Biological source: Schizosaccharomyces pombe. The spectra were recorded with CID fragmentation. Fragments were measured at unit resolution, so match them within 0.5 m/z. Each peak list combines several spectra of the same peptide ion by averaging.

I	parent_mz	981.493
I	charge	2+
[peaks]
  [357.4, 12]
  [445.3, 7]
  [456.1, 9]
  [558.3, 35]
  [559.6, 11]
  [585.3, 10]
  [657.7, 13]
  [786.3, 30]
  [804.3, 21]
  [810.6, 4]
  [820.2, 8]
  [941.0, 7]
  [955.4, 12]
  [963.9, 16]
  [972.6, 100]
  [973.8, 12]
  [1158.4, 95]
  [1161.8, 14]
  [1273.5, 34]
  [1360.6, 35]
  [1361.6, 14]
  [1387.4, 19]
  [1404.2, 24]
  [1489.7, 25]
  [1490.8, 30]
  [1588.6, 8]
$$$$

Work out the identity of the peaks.
445.3 [y4], 558.3 [y5], 1273.5 [y11], 1360.6 [y12], 1489.7 [y13], 955.4 [y9-17], 456.1 [b4-17], 585.3 [b5-17], 1387.4 [b12-17], 786.3 [b7-18 or y7-18], 804.3 [y7 or b7], 1158.4 [b10 or y10], 1588.6 [b14 or y14], 1361.6 [y12+i]

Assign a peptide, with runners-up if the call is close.
QMNVESDWPAFVIANLK
Certainty: 99%
Competing matches: nothing close

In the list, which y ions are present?
y4, y5, y11, y12 and y13.

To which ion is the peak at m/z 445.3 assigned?
The ion at m/z 445.3 is y4, corresponding to the last 4 residues (ANLK), charge 1+.

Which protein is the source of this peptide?
Putative protein disulfide-isomerase C1F5.02 (SPAC1F5.02, Q10057), residues 296 to 312.